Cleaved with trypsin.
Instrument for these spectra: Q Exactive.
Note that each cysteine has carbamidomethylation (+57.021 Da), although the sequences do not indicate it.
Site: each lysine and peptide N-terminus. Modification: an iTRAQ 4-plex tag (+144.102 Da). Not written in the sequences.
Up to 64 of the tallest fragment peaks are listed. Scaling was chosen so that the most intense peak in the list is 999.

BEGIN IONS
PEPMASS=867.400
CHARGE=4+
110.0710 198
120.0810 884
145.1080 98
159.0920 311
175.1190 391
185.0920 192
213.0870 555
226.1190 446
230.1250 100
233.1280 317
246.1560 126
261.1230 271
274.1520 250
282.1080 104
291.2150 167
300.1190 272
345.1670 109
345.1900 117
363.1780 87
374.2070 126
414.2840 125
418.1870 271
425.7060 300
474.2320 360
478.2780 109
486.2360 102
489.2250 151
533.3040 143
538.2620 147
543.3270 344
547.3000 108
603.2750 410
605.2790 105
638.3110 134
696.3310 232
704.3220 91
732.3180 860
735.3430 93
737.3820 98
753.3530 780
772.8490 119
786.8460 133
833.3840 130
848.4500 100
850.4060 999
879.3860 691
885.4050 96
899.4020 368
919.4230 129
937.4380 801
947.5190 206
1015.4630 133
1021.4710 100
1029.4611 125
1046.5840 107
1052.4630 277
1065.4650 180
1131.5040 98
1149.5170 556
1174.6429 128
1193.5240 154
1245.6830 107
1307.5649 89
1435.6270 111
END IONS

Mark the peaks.
- 175.1190: y1 +R
- 226.1190: y3^2 +FE
- 538.2620: y4 +S
- 696.3310: y6 +GT
- 753.3530: y7 +G
- 850.4060: y8 +P
- 425.7060: y8^2
- 937.4380: y9 +S
- 1052.4630: y10 +D
- 1149.5170: y11 +P
- 274.1520: b1 +E
- 345.1900: b2 +A
- 474.2320: b3 +E
- 603.2750: b4 +E
- 732.3180: b5 +E
- 879.3860: b6 +F
- 1065.4650: b7 +W
- 1193.5240: b8 +Q
- 1307.5649: b9 +N
- 1435.6270: b10 +Q
- 786.8460: b11^2 +H
- 899.4020: b13^2 +PQ
- 1029.4611: b15^2 +PY
- 261.1230: y4-NH3^2
- 735.3430: y7-H2O
- 833.3840: y8-NH3
- 919.4230: y9-H2O
- 1131.5040: y11-H2O
- 246.1560: a1
- 704.3220: a5
- 185.0920: int(SP)
- 213.0870: int(PD)
- 282.1080: int(PDS-H2O)
- 300.1190: int(PDS)
- 363.1780: int(QHP)
- 374.2070: int(PYI)
- 486.2360: int(PQPY)
- 110.0710: imm(H)
- 120.0810: imm(F)
- 159.0920: imm(W)
- 145.1080: cleaved tag

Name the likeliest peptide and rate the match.
EAEEEFWQNQHPQPYIFPDSPGGTSFER
Chance of being right: 99%

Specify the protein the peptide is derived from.
NADH dehydrogenase [ubiquinone] 1 beta subcomplex subunit 9 (Ndufb9, Q9CQJ8), residues 66 to 93.